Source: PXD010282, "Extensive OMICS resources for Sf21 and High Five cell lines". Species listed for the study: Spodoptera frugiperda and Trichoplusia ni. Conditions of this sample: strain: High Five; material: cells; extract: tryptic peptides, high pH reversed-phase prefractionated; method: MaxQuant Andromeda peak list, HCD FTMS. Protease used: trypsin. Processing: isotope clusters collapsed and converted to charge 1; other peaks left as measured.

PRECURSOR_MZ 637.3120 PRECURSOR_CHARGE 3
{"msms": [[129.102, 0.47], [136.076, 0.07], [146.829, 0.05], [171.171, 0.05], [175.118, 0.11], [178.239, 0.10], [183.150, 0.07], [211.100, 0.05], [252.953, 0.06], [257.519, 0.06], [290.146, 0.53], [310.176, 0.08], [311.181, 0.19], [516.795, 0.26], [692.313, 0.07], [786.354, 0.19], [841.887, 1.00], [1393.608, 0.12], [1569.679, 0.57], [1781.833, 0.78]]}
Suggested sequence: KVLGEYSEATGRDVDDR
Estimated probability: 90%
Runners-up: none found
Mods: none | Matched intensity: 64% | Protein match: Cell growth-regulating nucleolar protein (LOC113495297, A0A7E5VN62) | Precursor neutral mass: 1908.914 Da | Order taken from the database: G4-E5, Y6-D15
Marked peaks: 136.076 -> imm Y; 175.118 -> y1; 290.146 -> y2; 692.313 -> y12^2; 841.887 -> y15^2; 1569.679 -> y14; 1781.833 -> y16